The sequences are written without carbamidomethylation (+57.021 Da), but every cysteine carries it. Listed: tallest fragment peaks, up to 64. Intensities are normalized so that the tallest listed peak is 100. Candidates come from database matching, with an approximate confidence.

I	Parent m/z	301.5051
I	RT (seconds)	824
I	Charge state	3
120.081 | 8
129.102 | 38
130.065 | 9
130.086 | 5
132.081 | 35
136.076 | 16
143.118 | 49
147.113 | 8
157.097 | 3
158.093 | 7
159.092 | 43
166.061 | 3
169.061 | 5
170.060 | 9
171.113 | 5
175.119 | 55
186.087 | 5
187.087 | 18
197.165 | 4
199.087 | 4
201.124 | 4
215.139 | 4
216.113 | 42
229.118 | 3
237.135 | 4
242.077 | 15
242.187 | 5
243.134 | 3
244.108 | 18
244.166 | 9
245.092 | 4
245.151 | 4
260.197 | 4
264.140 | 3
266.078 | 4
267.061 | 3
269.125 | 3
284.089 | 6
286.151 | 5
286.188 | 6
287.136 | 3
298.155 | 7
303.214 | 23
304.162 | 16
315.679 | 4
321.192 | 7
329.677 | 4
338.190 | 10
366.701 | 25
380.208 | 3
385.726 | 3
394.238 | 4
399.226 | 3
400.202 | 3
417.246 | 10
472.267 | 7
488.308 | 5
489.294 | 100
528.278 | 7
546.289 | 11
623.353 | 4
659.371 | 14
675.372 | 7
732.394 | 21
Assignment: AVGWWKR - 99%
Molecular formula: C44H63N13O8
Calculated mass: 901.4923 Da
Share of listed intensity explained: 60%
Bond coverage: 5 of 6
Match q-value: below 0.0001
Protein's organism: Mus musculus
Precursor neutral mass: 901.493 Da
Order not fixed by the main ion series: A1-V2
Labelled peaks: 489.294: y3; 175.119: y1; 143.118: a2; 159.092: imm W; 216.113: int(GW-CO); 129.102: int(VG-CO); 366.701: y5++; 303.214: y2; 732.394: y5; 244.108: int(GW); 338.190: y4++; 675.372: y4; 472.267: y3-NH3; 158.093: y1-NH3; 286.188: y2-NH3; 171.113: b2; 329.677: y4-NH3++; 245.151: y3++; 157.097: int(VG)

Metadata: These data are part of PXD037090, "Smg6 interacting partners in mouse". Species: Mus musculus. The sample: material: chromatoid body from testis; genotype: Smg6 germ-cell conditional knockout (Ngn3-Cre); extract: DDX4 immunoprecipitation (chromatoid body isolation). enzyme=trypsin. Spectra were acquired by HCD fragmentation; the instrument was LTQ Orbitrap Elite.